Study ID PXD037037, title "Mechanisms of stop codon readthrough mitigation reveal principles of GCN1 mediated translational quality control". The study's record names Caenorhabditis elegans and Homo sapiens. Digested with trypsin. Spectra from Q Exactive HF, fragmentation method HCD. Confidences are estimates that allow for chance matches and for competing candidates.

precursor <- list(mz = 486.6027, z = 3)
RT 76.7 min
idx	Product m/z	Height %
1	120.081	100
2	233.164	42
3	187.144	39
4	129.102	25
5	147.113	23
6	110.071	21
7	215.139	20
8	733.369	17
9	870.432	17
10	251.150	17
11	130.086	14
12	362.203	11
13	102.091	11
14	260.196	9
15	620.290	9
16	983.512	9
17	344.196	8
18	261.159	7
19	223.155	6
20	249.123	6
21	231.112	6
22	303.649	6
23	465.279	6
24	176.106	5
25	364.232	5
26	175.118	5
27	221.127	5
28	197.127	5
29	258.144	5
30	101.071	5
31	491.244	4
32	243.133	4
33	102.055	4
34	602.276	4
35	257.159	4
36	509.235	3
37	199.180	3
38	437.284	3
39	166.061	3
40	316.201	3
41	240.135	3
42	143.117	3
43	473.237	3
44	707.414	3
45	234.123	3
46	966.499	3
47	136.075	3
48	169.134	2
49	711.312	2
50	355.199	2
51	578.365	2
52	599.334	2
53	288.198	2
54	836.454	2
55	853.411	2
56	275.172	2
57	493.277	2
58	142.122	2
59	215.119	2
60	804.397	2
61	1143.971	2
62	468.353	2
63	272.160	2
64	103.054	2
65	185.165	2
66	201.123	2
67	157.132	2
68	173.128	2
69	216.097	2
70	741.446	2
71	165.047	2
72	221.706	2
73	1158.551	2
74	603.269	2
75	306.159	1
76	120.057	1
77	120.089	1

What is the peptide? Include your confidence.
#1 LFTILHLEESQK: 99%

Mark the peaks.
101.071 = imm Q | 102.055 = imm E | 110.071 = imm H | 120.081 = imm F | 129.102 = y(1)-H2O+ | 130.086 = y(1)-NH3+ | 147.113 = y(1)+ | 187.144 = int. TI-CO | 197.127 = int. TI-H2O | 215.139 = int. TI | 216.097 = int. SQ | 221.127 = int. FT-CO | 223.155 = int. LH-CO | 231.112 = int. FT-H2O | 233.164 = a(2)+ | 243.133 = int. LE | 249.123 = int. FT | 251.150 = int. LH | 257.159 = y(2)-H2O+ | 258.144 = y(2)-NH3+ | 261.159 = b(2)+ | 275.172 = y(2)+ | 344.196 = b(3)-H2O+ | 362.203 = b(3)+ | 364.232 = int. ILH | 465.279 = int. TILH | 473.237 = y(4)-H2O+ | 491.244 = y(4)+ | 493.277 = int. LHLE | 509.235 = int. HLEE | 599.334 = y(10)++ | 602.276 = y(5)-H2O+ | 603.269 = y(5)-NH3+ | 620.290 = y(5)+ | 707.414 = b(6)-H2O+ | 733.369 = y(6)+ | 853.411 = y(7)-NH3+ | 870.432 = y(7)+ | 966.499 = y(8)-NH3+ | 983.512 = y(8)+

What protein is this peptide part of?
Calcium uniporter regulatory subunit MCUb, mitochondrial (MCUB, Q9NWR8, Homo sapiens), residues 171 to 182.